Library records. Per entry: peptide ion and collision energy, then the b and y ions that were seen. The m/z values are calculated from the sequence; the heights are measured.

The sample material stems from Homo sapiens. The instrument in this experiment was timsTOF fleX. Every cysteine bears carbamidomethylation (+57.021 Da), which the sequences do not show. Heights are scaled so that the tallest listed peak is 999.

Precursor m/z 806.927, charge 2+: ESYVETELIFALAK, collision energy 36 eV
331.2340 91 y_3
380.1452 979 b_3
402.2711 373 y_4
479.2137 444 b_4
549.3395 807 y_5
608.2562 838 b_5
662.4236 666 y_6
709.3039 111 b_6
775.5076 525 y_7
838.3465 454 b_7
904.5502 999 y_8
951.4305 414 b_8
1005.5979 807 y_9
1064.5146 494 b_9
1134.6405 303 y_10
1233.7089 928 y_11
1282.6201 353 b_11
1396.7722 333 y_12

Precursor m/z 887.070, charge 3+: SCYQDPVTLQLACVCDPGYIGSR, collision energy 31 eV
319.1725 475 y_3
375.2007 300 y_7++
432.2565 599 y_4
512.7295 549 y_9++
539.1918 668 b_4
595.3198 206 y_5
642.2790 506 y_11++
652.3413 262 y_6
654.2188 406 b_5
677.7975 506 y_12++
734.3396 319 y_13++
749.3940 999 y_7
751.2715 362 b_6
798.3689 319 y_14++
850.3400 400 b_7
854.9109 437 y_15++
864.4210 493 y_8
905.4348 631 y_16++
951.3876 162 b_8
1003.4954 612 y_18++
1024.4517 562 y_9
1061.0088 175 y_19++
1064.4717 131 b_9
1123.5200 125 y_10
1192.5303 275 b_10
1206.5697 506 y_21++
1283.5507 319 y_11
1305.6144 325 b_11
1354.5879 343 y_12
1376.6515 56 b_12
1467.6719 406 y_13
1536.6821 62 b_13
1595.7305 194 y_14

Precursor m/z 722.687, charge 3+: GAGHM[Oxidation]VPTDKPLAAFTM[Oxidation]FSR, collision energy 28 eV
409.2194 356 y_3
470.1816 207 b_5
556.2548 539 y_4
569.2501 609 b_6
578.7946 574 y_10++
657.3025 310 y_5
666.3028 310 b_7
799.4058 494 y_14++
804.3709 620 y_6
922.4577 999 y_16++
946.4451 827 y_8
1010.4724 321 b_10

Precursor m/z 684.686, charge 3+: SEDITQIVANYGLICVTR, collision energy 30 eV
332.1088 370 b_3
535.2657 999 y_4
546.2406 179 b_5
548.2844 721 y_9++
583.8030 556 y_10++
648.3497 873 y_5
674.2991 390 b_6
761.4338 457 y_6
787.3832 715 b_7
804.4323 834 y_14++
818.4553 622 y_7
886.4517 384 b_8
957.4888 304 b_9
981.5186 562 y_8
1071.5317 245 b_10
1095.5615 318 y_9
1166.5986 139 y_10
1265.6671 364 y_11
1291.6165 165 b_12

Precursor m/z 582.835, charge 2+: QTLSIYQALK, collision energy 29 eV
343.1976 789 b_3
622.3559 736 y_5
706.3770 305 b_6
735.4399 694 y_6
822.4720 999 y_7
935.5560 494 y_8
1036.6038 379 y_9

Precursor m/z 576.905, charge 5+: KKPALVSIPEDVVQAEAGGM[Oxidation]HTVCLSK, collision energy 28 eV
254.1334 710 y_4++
347.2289 555 y_3
507.2596 599 y_4
524.7493 677 y_9++
538.3712 500 b_5
589.8426 533 b_11++
637.4396 111 b_6
639.3768 355 b_12++
707.3756 366 y_6
724.4716 522 b_7
752.8478 555 y_14++
802.3820 833 y_15++
837.5557 999 b_8
844.4346 577 y_7

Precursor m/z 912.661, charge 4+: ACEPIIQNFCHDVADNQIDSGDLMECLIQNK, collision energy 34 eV
361.1176 884 b_3
389.2143 770 y_3
502.2984 645 y_4
571.2545 572 b_5
615.3824 395 y_5
684.3385 479 b_6
775.4131 250 y_6
792.8503 958 b_13++
812.3971 375 b_7
904.4557 999 y_7
1006.9331 437 b_17++
1035.4962 229 y_8
1063.4751 562 b_18++
1120.9886 552 b_19++
1148.5802 395 y_9
1250.5288 406 b_22++
1263.6072 94 y_10
1307.0708 843 b_23++
1372.5911 666 b_24++
1517.1277 728 b_26++

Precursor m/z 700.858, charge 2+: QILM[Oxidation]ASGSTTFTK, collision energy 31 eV
355.2340 629 b_3
496.2766 851 y_4
597.3243 870 y_5
660.3385 537 b_6
684.3563 833 y_6
741.3777 351 y_7
828.4098 888 y_8
899.4469 999 y_9
1046.4823 351 y_10
1159.5664 999 y_11

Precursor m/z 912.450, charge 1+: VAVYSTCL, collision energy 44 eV
292.1326 354 y_2
393.1802 784 y_3
433.2445 557 b_4
480.2122 860 y_4
520.2766 885 b_5
621.3243 266 b_6
643.2756 999 y_5
742.3440 809 y_6
781.3549 746 b_7

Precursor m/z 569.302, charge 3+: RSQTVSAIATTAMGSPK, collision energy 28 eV
244.1656 601 y_2
365.6957 640 b_7++
372.1990 466 b_3
388.2191 475 y_4
396.6996 679 y_8++
422.2378 417 b_8++
457.7563 999 b_9++
473.2467 592 b_4
519.2595 87 y_5
572.3151 640 b_5
590.2966 116 y_6
659.3471 437 b_6
691.3444 242 y_7
730.3842 844 b_7
775.3981 466 y_16++
792.3920 824 y_8
843.4683 369 b_8
863.4291 621 y_9
914.5054 427 b_9
976.5132 446 y_10
1047.5503 534 y_11
1134.5824 466 y_12

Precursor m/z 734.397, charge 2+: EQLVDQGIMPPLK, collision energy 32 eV
371.1925 763 b_3
470.2609 539 b_4
585.2878 176 b_5
883.5070 509 y_8
998.5339 999 y_9
1097.6023 394 y_10

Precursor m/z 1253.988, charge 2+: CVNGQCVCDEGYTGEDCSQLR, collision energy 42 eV
431.1707 204 b_4
559.2293 863 b_5
663.3243 908 y_5
964.4153 250 y_8
1065.4629 726 y_9
1222.4286 704 b_10
1285.5477 636 y_11
1442.5133 999 b_12